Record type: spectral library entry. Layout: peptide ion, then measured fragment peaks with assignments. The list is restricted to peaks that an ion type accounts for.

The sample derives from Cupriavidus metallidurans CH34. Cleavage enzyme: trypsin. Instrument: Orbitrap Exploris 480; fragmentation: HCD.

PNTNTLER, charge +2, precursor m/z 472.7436
[112.087,47] <Imm-R-NH3>
[158.093,40] <y1-NH3>
[175.119,415] <y1>
[184.108,216] <a2>
[188.104,42] <int NT-CO>
[195.077,52] <b2-NH3>
[198.085,41] <int NT-H2O>
[212.103,407] <b2>
[215.140,46] <int TL>
[216.098,115] <int NT>
[304.162,112] <y2>
[417.246,153] <y3>
[463.737,56] <p-H2O++>
[464.229,97] <p-NH3++>
[518.291,313] <y4>
[615.311,86] <y5-NH3>
[632.336,238] <y5>
[715.375,49] <y6-H2O>
[716.359,67] <y6-NH3>
[733.384,692] <y6>
[829.417,132] <y7-H2O>
[830.405,342] <y7-NH3>
[847.426,1000] <y7>
Match confidence: near certain

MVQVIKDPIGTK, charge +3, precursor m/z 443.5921
[147.113,353] <y1>
[201.124,410] <y4-NH3++>
[203.121,1000] <a2>
[231.117,120] <b2>
[248.159,101] <y2>
[258.164,96] <y5++>
[305.180,395] <y3>
[327.203,127] <int VQV>
[359.175,135] <b3>
[379.726,84] <y7++>
[436.261,83] <y8++>
[515.318,695] <y5>
[540.826,175] <y10-H2O++>
[541.319,387] <y10-NH3++>
[630.353,317] <y6>
[758.446,252] <y7>
[871.519,286] <y8>
[970.593,160] <y9>
Match confidence: near certain